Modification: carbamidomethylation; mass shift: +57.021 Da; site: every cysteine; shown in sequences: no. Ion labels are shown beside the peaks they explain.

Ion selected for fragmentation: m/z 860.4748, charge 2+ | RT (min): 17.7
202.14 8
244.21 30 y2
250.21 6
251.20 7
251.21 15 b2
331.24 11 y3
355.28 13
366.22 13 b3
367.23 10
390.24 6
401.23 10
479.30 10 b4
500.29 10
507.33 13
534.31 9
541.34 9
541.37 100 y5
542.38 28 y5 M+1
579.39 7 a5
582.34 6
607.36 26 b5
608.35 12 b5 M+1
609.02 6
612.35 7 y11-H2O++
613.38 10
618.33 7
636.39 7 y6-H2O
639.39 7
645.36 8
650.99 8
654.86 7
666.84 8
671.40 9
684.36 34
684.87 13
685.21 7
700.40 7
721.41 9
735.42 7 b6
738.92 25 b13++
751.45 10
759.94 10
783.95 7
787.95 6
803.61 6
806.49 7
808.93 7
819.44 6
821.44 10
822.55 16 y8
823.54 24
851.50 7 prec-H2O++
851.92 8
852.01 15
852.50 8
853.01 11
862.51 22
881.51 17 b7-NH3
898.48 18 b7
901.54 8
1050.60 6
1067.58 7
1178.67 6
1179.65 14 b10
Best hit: HLDIQQYPAIPLSPK, near certain
Modifications: none | Chemical formula: C80H126N20O22 | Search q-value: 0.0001 | Order not shown by the fragments: H1-L2, P8-I10, P11-L12, P14-K15

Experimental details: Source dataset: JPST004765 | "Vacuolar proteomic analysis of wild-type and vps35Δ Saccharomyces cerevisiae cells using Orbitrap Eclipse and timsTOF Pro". The sample analysed here came from Saccharomyces cerevisiae. Vacuoles isolated from stationary-phase yeast cells; label-free LC-MS/MS acquired on Orbitrap Eclipse and timsTOF Pro for cross-validation. Sample details: strain: BY4741; material: isolated vacuoles; genotype: vps35 deletion; time: stationary phase. The peptides result from digestion with trypsin. Fragments were measured at unit resolution, so match them within 0.5 m/z.